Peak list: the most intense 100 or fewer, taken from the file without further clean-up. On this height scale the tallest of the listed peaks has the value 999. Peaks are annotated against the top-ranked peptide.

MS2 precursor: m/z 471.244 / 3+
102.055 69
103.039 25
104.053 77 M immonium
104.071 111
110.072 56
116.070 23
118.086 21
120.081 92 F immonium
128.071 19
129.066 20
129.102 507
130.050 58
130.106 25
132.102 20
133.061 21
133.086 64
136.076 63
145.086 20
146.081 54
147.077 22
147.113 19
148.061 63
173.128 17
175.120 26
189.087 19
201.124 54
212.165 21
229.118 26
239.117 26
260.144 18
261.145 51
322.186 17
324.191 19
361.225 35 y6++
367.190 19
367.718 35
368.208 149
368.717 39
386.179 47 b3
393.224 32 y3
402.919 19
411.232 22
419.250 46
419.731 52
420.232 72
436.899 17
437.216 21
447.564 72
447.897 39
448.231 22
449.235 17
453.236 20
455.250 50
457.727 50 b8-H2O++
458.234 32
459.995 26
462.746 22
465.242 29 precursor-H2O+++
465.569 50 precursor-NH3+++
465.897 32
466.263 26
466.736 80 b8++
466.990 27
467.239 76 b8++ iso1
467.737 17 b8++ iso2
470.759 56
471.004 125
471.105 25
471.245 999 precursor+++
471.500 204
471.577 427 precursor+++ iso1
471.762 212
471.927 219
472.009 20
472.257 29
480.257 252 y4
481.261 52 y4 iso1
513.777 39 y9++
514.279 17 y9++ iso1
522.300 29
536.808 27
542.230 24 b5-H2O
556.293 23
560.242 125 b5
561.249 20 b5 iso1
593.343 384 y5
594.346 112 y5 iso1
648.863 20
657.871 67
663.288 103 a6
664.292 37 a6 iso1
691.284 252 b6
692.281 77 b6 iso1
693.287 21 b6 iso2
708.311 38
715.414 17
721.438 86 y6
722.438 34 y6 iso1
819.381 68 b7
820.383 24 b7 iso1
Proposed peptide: NRDSSMKLSFRA
Posterior probability: 0.99
PTMs: none; Monoisotopic mass: 1410.7038 Da; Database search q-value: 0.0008; Protein's organism: Homo sapiens; Precursor neutral mass: 1410.710 Da; Order not fixed by the main ion series: N1-D3, F10-A12

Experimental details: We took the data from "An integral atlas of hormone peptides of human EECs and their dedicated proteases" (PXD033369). The sample comes from Homo sapiens. The sample: genotype: wild type. A protease was not used on the sample before the peptides were measured. MS/MS acquired on Orbitrap Exploris 480.